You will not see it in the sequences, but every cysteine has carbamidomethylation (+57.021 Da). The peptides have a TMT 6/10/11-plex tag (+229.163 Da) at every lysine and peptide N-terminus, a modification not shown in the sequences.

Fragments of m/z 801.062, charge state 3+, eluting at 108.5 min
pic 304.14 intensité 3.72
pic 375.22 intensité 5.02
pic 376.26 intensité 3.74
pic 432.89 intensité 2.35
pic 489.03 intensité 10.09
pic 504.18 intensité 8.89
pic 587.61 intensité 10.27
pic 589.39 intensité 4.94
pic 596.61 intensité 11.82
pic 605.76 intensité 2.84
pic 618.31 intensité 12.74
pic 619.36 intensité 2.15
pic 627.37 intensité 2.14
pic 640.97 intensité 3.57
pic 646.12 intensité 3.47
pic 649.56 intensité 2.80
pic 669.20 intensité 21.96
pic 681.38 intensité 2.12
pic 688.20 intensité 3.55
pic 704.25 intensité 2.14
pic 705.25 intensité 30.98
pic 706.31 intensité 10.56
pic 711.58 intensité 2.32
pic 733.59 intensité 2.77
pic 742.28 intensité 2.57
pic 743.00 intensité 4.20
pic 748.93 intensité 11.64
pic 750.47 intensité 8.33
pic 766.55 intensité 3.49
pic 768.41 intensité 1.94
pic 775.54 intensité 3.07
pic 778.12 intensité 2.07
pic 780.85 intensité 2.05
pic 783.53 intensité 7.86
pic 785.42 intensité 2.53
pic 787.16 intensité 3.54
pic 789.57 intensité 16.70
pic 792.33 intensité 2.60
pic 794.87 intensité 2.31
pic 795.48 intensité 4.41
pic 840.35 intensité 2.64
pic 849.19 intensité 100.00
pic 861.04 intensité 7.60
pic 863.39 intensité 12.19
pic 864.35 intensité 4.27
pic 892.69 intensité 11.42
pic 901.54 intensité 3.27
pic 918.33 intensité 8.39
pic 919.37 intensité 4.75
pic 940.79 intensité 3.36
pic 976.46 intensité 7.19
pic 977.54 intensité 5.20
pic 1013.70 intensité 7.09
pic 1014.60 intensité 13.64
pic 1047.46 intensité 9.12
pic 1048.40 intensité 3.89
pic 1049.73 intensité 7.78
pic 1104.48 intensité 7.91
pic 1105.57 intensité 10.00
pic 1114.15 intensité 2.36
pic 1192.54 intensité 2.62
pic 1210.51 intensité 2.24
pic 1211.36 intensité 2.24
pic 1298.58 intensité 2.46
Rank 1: EYEVLLQSYENVSNEAER - very high
Chemical formula: C101[13C]4H162N25[15N]O38 | Theoretical neutral mass: 2400.1648 Da | Share of listed intensity explained: 58% | Taxon: Mus musculus
Peak assignments:
304.14,y(2)
375.22,y(3)
504.18,y(4)
618.31,y(5)
705.25,y(6)
918.33,y(8)
1047.46,y(9)
1210.51,y(10)
605.76,y(10) 2+
750.47,b(4)
863.39,b(5)
976.46,b(6)
1104.48,b(7)
742.28,b(10) 2+
849.19,b(12) 2+
892.69,b(13) 2+
1114.15,b(17) 2+
688.20,y(6)-NH3
596.61,y(10)-H2O 2+ or b(8) 2+
619.36,y(5) isotope
706.31,y(6) isotope
864.35,b(5) isotope
919.37,y(8) isotope
977.54,b(6) isotope
1048.40,y(9) isotope

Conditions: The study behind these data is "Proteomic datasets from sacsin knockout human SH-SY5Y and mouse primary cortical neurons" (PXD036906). The biological source of the sample is Mus musculus. The digest was prepared with trypsin. How were the ions fragmented? By CID. Fragment tolerance: 0.5 m/z.